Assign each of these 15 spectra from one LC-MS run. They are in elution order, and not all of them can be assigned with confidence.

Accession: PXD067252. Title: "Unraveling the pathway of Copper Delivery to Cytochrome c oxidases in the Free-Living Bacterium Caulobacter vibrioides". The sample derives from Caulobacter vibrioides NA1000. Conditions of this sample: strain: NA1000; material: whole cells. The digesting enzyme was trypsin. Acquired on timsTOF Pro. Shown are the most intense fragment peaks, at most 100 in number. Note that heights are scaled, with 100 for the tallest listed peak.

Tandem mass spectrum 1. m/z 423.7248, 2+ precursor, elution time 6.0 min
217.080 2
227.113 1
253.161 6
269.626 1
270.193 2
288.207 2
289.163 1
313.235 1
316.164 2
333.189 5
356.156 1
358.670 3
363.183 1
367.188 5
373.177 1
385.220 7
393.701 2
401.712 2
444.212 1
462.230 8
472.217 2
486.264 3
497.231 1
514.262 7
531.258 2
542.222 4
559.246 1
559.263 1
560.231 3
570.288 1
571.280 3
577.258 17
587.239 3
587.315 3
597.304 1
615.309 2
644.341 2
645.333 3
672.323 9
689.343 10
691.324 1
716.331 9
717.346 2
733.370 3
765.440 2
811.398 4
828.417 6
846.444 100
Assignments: 333.19 [y3 +TGR], 462.23 [y4 +E], 577.26 [y5 +D], 367.19 [y6(2+) +R], 270.19 [b2 +LR], 385.22 [b3 +D], 514.26 [b4 +E], 615.31 [b5 +T], 316.16 [y3-NH3], 559.25 [y5-H2O], 560.23 [y5-NH3], 716.33 [y6-NH3], 358.67 [y6-NH3(2+)], 497.23 [b4-NH3], 597.30 [b5-H2O], 486.26 [a4], 587.32 [a5], 846.44 [precursor]
Match: LRDETGR
P(correct): 99%
Protein: Cyclic-di-GMP phosphodiesterase, flagellum assembly factor TipF (tipF, A0A0H3C7P6) | Location: 216-222

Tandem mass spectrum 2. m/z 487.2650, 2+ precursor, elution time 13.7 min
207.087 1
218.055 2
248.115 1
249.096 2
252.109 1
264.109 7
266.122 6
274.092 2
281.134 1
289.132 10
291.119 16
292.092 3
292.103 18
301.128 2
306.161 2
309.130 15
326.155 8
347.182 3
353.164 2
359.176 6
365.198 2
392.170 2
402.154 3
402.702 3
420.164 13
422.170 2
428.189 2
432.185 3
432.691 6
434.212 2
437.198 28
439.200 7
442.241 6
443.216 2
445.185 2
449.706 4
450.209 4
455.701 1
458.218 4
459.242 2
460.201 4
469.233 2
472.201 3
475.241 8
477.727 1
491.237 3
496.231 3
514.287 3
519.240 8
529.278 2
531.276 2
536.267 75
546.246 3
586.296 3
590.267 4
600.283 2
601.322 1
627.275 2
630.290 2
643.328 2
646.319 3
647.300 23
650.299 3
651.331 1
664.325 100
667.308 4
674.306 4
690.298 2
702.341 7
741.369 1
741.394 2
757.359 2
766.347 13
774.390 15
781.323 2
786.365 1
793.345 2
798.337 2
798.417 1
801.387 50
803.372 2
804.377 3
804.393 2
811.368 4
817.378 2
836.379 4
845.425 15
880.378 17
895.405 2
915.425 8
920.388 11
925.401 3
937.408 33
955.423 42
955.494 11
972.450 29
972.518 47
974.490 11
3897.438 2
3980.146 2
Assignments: 475.24 [y3 +YHR], 590.27 [y4 +D], 774.39 [y6 +AL], 845.43 [y7 +A], 458.22 [y3-NH3], 757.36 [y6-NH3]
Match: KAALDYHR
P(correct): 90%
Protein: NADP-dependent malic enzyme (CCNA_02704, A0A0H3CCV7) | Location: 7-14
Probable co-eluting peptide: GNHQVMMR, 2+, precursor 486.73. Ions: 306.16 [y2], 309.13 [b3], 437.20 [y3], 536.27 [y4], 664.33 [y5], 798.34 [b7], 801.39 [y6], 915.43 [y7]

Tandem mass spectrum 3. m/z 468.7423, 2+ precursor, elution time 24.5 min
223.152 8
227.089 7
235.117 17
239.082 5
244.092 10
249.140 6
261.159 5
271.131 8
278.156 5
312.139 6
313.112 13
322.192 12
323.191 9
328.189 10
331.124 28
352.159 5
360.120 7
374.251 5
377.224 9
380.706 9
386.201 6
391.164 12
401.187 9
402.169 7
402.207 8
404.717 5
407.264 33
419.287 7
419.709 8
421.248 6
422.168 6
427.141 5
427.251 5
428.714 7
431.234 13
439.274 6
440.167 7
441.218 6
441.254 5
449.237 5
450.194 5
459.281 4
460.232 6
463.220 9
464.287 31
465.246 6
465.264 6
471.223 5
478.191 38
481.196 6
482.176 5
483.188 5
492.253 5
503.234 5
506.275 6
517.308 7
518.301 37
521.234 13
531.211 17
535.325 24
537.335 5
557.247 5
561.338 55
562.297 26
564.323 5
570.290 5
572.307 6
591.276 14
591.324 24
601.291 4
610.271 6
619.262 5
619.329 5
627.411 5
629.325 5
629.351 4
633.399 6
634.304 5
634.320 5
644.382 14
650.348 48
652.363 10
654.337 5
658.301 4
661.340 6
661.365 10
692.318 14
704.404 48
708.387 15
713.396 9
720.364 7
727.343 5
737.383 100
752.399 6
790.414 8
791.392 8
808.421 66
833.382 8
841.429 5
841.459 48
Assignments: 407.26 [y3 +FLK], 535.33 [y4 +Q], 650.35 [y5 +D], 737.38 [y6 +S], 808.42 [y7 +A], 404.72 [y7(2+)], 402.17 [b5], 518.30 [y4-NH3], 720.36 [y6-NH3], 790.41 [y7-H2O], 791.39 [y7-NH3], 431.23 [y8-H2O(2+)], 460.23 [precursor-NH3(2+)], 313.11 [int SDQ-H2O], 331.12 [int SDQ], 391.16 [int DQF], 478.19 [int SDQF]
Match: GAASDQFLK
P(correct): 99%
Protein: Bifunctional enzyme IspD/IspF (ispDF, B8GW85) | Location: 294-302

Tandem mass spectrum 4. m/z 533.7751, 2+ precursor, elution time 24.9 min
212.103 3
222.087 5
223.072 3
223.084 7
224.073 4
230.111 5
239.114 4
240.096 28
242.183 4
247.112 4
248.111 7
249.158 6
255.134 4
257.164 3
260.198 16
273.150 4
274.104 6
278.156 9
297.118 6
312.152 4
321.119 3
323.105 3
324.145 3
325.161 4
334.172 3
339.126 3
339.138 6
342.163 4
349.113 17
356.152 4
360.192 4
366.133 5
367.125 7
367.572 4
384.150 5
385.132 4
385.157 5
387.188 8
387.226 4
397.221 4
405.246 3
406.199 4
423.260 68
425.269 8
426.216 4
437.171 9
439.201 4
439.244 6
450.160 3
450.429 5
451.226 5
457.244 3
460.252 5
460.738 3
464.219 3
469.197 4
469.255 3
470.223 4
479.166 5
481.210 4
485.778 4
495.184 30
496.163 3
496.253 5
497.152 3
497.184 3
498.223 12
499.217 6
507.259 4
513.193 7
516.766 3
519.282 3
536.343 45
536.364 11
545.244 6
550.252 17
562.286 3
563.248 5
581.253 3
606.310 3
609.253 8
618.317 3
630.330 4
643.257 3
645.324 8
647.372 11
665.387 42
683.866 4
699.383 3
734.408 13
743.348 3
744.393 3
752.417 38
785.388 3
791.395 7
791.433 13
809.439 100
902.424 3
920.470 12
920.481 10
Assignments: 260.20 [y2 +LK], 423.26 [y3 +Y], 536.34 [y4 +I], 665.39 [y5 +E], 752.42 [y6 +S], 809.44 [y7 +G], 469.26 [y8(2+) +Q], 647.37 [y5-H2O], 734.41 [y6-H2O], 791.43 [y7-H2O], 920.47 [y8-NH3], 460.25 [y8-H2O(2+)], 460.74 [y8-NH3(2+)], 240.10 [b2-H2O], 297.12 [b3-H2O], 384.15 [b4-H2O], 385.13 [b4-NH3], 513.19 [b5-H2O], 902.42 [b8-H2O], 230.11 [a2], 274.10 [int GSE], 387.19 [int GSEI], 406.20 [int EIY], 519.28 [int EIYL]
Match: EQGSEIYLK
P(correct): 99%
Protein: Phosphomethylpyrimidine synthase (thiC, B8GX84) | Location: 602-610

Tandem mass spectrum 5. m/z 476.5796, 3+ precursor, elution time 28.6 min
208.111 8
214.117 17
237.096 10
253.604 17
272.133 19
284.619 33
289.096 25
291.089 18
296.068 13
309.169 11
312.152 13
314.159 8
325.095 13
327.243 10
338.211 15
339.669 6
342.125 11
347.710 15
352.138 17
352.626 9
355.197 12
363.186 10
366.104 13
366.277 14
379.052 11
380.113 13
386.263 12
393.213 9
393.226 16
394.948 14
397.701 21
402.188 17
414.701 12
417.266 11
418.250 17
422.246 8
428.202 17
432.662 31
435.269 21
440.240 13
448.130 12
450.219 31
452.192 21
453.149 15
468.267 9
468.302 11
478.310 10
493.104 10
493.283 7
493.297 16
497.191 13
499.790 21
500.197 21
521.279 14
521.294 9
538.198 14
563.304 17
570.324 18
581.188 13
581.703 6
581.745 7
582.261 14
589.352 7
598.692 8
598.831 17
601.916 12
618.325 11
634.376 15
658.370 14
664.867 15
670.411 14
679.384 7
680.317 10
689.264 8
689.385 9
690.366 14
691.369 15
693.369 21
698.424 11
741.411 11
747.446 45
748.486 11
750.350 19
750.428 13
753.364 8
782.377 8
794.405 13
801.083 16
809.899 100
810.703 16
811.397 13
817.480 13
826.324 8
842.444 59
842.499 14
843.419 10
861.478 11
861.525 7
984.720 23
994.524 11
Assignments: 363.19 [y3 +TDK], 450.22 [y4 +S], 563.30 [y5 +I], 570.32 [y11(2+)], 598.83 [y12(2+) +G], 289.10 [b3 +AC[Carbamidomethyl]G], 284.62 [b6(2+) +AAH], 658.37 [y6-H2O], 842.50 [y8-H2O], 422.25 [y8-NH3(2+)], 342.13 [b4-H2O]
Match: AC[Carbamidomethyl]GAAHLALISTDK
P(correct): 90%
Protein: UDP-N-acetylglucosamine 4,6-dehydratase/UDP-D-quinovosamine 4-dehydrogenase (CCNA_03316, A0A0H3CEK5) | Location: 399-412

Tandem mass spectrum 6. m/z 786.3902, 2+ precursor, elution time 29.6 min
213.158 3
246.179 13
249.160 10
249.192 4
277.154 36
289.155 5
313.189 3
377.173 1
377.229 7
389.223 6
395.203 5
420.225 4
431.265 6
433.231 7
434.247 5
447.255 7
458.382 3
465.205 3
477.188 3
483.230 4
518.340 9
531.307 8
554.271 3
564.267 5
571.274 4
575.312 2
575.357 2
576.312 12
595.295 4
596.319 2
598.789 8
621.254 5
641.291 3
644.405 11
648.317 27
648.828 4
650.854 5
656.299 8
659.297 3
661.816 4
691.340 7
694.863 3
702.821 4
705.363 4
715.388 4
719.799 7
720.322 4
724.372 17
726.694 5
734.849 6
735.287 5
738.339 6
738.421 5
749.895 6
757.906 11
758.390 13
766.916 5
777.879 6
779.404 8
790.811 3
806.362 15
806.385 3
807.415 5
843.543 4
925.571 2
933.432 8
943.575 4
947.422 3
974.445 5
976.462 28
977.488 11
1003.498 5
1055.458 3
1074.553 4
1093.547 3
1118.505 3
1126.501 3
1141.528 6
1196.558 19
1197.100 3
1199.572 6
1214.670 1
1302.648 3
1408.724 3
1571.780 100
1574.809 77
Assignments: 576.31 [y5], 691.34 [y6 +D], 806.36 [y7 +D], 976.46 [y9 +GL], 1196.56 [y11 +GY], 598.79 [y11(2+)], 648.32 [y12(2+) +V], 1408.72 [y13 +L], 277.15 [b2 +YL], 596.32 [b5 +VGY], 249.16 [a2], 777.88 [precursor-NH3(2+)], 1571.78 [precursor]
Match: YLVGYGLDDEGKSR
P(correct): 99%
Protein: Hypoxanthine-guanine phosphoribosyltransferase (CCNA_02297, A0A0H3CA25) | Location: 171-184

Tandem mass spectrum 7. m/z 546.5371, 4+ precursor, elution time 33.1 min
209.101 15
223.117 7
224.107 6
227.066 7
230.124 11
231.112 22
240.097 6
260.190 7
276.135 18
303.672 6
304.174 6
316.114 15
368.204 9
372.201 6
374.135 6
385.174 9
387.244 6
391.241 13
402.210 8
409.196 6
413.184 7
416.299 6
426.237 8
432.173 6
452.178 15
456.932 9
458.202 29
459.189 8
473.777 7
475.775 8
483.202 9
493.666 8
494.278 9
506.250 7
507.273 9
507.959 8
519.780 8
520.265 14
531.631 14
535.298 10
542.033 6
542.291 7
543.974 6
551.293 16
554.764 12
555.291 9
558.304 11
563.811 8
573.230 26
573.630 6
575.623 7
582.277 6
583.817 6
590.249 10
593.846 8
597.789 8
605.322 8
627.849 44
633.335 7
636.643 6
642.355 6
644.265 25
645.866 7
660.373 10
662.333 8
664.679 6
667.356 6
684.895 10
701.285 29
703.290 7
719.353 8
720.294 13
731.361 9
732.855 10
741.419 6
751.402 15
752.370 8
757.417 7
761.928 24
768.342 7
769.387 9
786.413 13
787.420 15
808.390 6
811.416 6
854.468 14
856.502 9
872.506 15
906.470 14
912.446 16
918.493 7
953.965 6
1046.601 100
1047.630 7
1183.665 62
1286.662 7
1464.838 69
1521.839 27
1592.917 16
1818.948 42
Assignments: 1046.60 [y9], 1183.67 [y10 +H], 627.85 [y11(2+) +A], 1464.84 [y13 +PL], 1521.84 [y14 +G], 507.96 [y14(3+)], 1592.92 [y15 +A], 531.63 [y15(3+)], 854.47 [y16(2+) +D], 276.14 [b2 +QF], 583.82 [y10-NH3(2+)], 1818.95 [y17-H2O], 458.20 [b4-H2O], 459.19 [b4-NH3], 573.23 [b5-H2O], 644.27 [b6-H2O], 701.29 [b7-H2O], 953.97 [b18-NH3(2+)], 542.03 [precursor-H2O(4+)], 542.29 [precursor-NH3(4+)], 316.11 [int AED]
Match: QFAEDAGPLAHPVRPSSYLK
P(correct): 90%
Protein: Aminopeptidase N (pepN, P37893) | Location: 354-373

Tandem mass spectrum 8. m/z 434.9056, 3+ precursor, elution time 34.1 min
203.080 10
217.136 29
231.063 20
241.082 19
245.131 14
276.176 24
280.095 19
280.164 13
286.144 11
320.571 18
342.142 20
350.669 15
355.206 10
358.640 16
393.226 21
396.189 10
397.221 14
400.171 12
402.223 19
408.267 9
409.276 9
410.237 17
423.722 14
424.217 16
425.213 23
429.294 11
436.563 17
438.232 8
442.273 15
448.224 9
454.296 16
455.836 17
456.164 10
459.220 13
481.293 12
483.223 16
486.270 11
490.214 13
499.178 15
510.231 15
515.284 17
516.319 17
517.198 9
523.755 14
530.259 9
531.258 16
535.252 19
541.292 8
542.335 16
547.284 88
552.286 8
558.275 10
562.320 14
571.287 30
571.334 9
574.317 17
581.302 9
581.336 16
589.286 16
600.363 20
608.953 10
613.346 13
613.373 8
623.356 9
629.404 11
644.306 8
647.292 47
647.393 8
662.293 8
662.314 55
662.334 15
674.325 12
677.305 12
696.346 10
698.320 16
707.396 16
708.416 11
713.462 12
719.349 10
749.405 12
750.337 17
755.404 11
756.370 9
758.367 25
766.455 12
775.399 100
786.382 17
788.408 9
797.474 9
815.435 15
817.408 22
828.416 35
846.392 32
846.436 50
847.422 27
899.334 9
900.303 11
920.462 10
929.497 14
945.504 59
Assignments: 547.28 [y4], 662.31 [y5 +D], 775.40 [y6 +L], 846.44 [y7 +A], 423.72 [y7(2+)], 945.50 [y8 +V], 245.13 [b2 +ML], 530.26 [y4-NH3], 644.31 [y5-H2O], 758.37 [y6-NH3], 217.14 [a2]
Match: MLIVALDDREK
P(correct): 99%
Protein: Glutathione-regulated potassium-efflux system protein kefB (kefB, A0A0H3C409) | Location: 481-491

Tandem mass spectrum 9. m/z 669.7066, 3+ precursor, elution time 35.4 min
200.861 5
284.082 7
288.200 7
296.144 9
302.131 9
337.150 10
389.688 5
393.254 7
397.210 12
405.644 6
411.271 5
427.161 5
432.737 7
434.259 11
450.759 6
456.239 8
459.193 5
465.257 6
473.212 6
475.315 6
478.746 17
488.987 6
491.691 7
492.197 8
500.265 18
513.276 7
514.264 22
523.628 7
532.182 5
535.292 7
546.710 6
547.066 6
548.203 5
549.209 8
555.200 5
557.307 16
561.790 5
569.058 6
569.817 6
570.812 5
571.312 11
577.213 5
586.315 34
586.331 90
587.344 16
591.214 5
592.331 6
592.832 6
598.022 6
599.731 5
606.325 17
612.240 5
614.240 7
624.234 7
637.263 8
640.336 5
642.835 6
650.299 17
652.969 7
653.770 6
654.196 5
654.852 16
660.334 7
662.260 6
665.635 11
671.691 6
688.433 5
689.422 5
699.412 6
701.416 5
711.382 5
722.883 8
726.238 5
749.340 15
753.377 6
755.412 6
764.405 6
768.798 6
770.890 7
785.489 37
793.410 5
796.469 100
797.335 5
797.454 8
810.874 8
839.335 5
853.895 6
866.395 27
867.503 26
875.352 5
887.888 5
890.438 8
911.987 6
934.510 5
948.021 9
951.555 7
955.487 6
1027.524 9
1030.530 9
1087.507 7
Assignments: 586.33 [y5], 699.41 [y6 +I], 796.47 [y7 +P], 867.50 [y8 +A], 434.26 [y8(2+)], 911.99 [y16(2+)], 793.41 [b7], 397.21 [b7(2+)], 478.75 [b8(2+) +Y], 1027.52 [b9 +A], 514.26 [b9(2+)], 570.81 [b10(2+) +L], 606.33 [b11(2+) +A], 654.85 [b12(2+) +P], 711.38 [b13(2+) +I], 561.79 [b10-H2O(2+)]
Match: IADDKHLYALAPIPSQVR
P(correct): 90%
Protein: Polyphosphate kinase (ppk1, A0A0H3C7E3) | Location: 191-208

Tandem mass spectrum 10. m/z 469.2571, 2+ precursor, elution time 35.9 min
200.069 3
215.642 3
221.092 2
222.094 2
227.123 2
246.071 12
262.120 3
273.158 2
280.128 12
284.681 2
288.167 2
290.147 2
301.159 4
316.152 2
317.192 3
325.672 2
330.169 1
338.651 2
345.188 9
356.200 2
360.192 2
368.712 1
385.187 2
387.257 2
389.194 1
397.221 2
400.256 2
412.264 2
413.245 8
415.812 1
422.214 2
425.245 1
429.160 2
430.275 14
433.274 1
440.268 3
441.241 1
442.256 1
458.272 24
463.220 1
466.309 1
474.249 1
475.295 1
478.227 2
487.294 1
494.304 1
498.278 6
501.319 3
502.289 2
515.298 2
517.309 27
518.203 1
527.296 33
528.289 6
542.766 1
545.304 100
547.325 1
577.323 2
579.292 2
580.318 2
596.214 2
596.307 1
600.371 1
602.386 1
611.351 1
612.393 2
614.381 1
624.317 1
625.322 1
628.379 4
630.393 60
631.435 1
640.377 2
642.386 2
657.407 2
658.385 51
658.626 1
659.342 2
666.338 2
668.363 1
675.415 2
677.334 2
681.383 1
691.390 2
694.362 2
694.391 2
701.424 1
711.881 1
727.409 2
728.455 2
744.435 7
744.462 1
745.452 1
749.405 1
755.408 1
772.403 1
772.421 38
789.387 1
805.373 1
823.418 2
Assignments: 280.13 [y2 +NF], 345.19 [b3 +RST], 458.27 [b4 +I], 545.30 [b5 +S], 273.16 [b5(2+)], 658.39 [b6 +I], 772.42 [b7 +N], 262.12 [y2-H2O], 463.22 [y4-NH3], 440.27 [b4-H2O], 441.24 [b4-NH3], 527.30 [b5-H2O], 640.38 [b6-H2O], 755.41 [b7-NH3], 317.19 [a3], 430.28 [a4], 517.31 [a5], 630.39 [a6], 744.44 [a7]
Match: RSTISINF
P(correct): 99%
Protein: Outer membrane protein (CCNA_03609, A0A0H3CCM9) | Location: 394-401

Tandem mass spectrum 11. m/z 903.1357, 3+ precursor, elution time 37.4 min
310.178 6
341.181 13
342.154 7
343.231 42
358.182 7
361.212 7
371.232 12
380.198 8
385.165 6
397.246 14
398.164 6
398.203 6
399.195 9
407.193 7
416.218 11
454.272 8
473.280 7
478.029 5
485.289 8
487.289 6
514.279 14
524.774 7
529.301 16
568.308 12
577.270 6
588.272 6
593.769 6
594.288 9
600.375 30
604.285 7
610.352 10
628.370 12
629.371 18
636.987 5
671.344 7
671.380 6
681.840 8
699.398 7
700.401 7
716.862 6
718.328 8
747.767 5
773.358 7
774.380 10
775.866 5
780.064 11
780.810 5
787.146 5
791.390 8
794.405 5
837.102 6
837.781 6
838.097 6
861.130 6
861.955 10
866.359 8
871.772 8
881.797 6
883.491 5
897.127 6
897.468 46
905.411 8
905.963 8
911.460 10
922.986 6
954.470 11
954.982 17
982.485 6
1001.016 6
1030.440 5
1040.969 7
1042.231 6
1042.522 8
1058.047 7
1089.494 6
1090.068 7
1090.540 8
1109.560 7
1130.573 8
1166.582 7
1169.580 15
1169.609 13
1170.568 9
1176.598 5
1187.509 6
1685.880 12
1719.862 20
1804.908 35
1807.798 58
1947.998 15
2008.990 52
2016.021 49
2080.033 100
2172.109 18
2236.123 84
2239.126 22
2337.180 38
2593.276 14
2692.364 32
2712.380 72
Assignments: 671.34 [y7], 716.86 [y13(2+)], 954.47 [y18(2+)], 2008.99 [y19 +T], 2080.03 [y20 +A], 1090.07 [y21(2+) +V], 2236.12 [y22 +G], 2337.18 [y23 +T], 371.23 [b4], 529.30 [b6 +TG], 628.37 [b7 +V], 699.40 [b8 +A], 1685.88 [y16-CH4SO], 1109.56 [y22-H2O(2+)], 454.27 [b5-H2O], 610.35 [b7-H2O], 883.49 [b10-H2O], 600.38 [a7], 897.13 [precursor-H2O(3+)], 897.47 [precursor-NH3(3+)]
Match: LSGLTGVATTGVAM[Oxidation]NITNYRPVDAGGR
P(correct): 90%
Protein: TonB-dependent outer membrane receptor (CCNA_01034, A0A0H3C8G9) | Location: 507-533

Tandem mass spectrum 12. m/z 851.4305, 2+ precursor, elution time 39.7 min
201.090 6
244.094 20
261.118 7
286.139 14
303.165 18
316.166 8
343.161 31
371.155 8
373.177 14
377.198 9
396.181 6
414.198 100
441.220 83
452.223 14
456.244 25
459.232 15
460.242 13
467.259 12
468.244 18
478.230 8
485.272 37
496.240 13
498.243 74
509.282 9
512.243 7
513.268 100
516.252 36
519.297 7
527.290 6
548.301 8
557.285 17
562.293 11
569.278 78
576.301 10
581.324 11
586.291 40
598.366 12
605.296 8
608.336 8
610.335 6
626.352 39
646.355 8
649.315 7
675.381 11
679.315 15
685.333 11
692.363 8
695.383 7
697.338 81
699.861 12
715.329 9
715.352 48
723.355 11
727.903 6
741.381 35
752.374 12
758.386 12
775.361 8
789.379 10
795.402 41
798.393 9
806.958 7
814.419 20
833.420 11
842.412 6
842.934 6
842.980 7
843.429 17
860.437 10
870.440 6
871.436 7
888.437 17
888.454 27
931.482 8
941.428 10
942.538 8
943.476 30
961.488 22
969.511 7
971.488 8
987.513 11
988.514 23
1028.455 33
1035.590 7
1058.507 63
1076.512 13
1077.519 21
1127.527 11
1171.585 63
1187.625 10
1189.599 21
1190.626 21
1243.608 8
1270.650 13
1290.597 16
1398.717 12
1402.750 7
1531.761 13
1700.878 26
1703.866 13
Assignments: 1076.51 [y10], 244.09 [b3 +ADG], 343.16 [b4 +V], 414.20 [b5 +A], 527.29 [b6 +L], 626.35 [b7 +V], 685.33 [b14(2+)], 316.17 [y3-NH3], 1058.51 [y10-H2O], 1270.65 [y12-H2O], 396.18 [b5-H2O], 608.34 [b7-H2O], 842.41 [precursor-H2O(2+)]
Match: ADGVALVAWDGGKEASR
P(correct): 90%
Protein: Universal stress protein (CA606_05960, A0A290MIM8) | Location: 149-165
Probable co-eluting peptide: AVLEYVSYEFEEPK, 2+, precursor 851.92. Ions: 576.30 [b5], 649.32 [y5], 941.43 [y7], 1028.46 [y8], 1127.53 [y9], 1290.60 [y10]

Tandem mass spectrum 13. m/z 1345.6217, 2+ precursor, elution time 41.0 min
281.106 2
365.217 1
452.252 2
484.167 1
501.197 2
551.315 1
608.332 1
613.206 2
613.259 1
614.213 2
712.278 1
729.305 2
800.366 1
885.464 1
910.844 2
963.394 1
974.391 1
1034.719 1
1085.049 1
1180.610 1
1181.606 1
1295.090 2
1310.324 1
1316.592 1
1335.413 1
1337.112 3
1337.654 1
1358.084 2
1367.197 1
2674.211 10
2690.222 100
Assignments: 365.22 [y3 +AFK], 452.25 [y4 +S], 551.32 [y5 +V], 608.33 [y6 +G], 501.20 [b5], 729.31 [b7 +EV], 484.17 [b5-NH3], 613.21 [b6-NH3], 712.28 [b7-NH3], 1337.11 [precursor-NH3(2+)], 2690.22 [precursor]
Match: QGEADEVNFSGATLDGSQFEGVSAFK
P(correct): 60%
Also possible: other 40%

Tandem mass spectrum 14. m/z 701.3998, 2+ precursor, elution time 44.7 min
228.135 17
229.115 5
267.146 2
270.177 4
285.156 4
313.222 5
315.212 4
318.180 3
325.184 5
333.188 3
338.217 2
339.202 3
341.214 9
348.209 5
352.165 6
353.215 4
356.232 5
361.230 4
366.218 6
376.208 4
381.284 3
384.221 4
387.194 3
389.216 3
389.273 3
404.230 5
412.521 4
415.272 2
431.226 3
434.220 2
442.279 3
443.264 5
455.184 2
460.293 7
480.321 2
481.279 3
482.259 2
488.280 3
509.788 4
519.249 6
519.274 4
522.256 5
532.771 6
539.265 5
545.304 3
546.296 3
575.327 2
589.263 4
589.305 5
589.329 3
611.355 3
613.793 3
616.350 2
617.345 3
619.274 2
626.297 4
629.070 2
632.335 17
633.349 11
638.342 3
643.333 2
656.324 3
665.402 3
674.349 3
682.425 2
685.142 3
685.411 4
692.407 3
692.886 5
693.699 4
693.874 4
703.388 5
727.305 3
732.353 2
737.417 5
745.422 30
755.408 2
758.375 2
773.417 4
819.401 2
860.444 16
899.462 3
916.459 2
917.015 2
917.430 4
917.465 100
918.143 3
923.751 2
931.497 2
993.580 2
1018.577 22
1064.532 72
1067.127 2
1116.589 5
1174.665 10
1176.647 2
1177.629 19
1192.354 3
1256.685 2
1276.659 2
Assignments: 539.27 [y4], 638.34 [y5 +V], 1018.58 [y9], 509.79 [y9(2+)], 1174.67 [y11 +GV], 228.14 [b2 +QV], 285.16 [b3 +G], 384.22 [b4 +V], 481.28 [b5 +P], 665.40 [b7 +AL], 267.15 [b3-H2O], 366.22 [b4-H2O], 993.58 [b10-NH3], 356.23 [a4], 692.41 [precursor-H2O(2+)], 692.89 [precursor-NH3(2+)]
Match: QVGVPALVVFMNK
P(correct): 99%
Protein: Elongation factor Tu (tufA, Q99QM0) | Location: 125-137

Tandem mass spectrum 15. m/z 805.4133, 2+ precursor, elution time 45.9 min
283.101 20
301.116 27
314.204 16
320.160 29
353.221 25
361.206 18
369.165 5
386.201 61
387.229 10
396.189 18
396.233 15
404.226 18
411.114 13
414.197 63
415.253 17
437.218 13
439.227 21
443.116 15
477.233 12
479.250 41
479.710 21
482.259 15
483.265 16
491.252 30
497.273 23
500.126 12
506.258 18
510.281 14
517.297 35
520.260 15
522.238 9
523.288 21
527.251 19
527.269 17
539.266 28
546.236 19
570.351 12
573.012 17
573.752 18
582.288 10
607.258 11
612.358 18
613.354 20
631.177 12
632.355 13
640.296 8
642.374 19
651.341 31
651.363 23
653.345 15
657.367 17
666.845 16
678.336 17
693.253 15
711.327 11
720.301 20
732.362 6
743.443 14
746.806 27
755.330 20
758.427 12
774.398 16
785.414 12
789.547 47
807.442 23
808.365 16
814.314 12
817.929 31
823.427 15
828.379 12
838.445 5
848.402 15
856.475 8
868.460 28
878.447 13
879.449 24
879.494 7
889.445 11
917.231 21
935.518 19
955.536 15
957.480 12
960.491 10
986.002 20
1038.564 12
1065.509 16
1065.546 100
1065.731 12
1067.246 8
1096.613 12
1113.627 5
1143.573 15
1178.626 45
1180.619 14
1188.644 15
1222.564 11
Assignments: 437.22 [y3 +FDR], 651.34 [y5 +LT], 879.45 [y7 +DL], 1065.55 [y8 +W], 1178.63 [y9 +L], 520.26 [y4-H2O], 301.12 [b4-H2O], 414.20 [b5-H2O], 828.38 [b8-H2O]
Match: GSSSLLWDLLTFDR
P(correct): 90%
Protein: DUF4282 domain-containing protein (CCNA_00961, A0A0H3C623) | Location: 14-27